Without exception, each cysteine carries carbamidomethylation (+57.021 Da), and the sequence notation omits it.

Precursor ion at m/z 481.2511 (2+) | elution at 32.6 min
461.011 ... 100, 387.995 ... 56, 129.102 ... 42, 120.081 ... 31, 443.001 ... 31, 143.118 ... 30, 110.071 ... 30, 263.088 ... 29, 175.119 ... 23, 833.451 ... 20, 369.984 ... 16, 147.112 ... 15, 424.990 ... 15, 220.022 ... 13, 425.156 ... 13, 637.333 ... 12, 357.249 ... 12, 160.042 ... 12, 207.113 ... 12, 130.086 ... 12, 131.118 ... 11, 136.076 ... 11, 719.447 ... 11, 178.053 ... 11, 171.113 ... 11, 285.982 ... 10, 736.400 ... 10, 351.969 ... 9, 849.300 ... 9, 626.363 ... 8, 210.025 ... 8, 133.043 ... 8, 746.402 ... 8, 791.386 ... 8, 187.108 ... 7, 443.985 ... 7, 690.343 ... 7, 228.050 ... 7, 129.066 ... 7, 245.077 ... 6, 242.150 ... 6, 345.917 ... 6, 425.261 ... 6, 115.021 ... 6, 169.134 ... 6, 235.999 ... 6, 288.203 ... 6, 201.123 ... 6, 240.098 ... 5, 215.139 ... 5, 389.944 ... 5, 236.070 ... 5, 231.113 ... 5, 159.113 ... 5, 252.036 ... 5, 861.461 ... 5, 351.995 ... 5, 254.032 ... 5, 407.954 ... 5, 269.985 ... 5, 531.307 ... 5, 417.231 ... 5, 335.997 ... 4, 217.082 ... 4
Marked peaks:
  143.118 a2
  175.119 y1
  171.113 b2
  791.386 y7
  690.343 y6
Sequence: VATSLDEAR
Est. probability: 90%
Modifications: none; Monoisotopic mass: 960.4876 Da; Error: +0.0 ppm; Bond coverage: 3 of 8; Order taken from the database: V1-A2, S4-A8

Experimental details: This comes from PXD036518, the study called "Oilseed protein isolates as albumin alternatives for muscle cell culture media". Sample details: organism: Brassica napus; material: rapeseed protein isolate; extract: alkaline extraction, acid precipitation, soluble at pH 7.2, ultrafiltration 3 kDa. The protease used was trypsin. Acquired on Orbitrap Exploris 480 with HCD.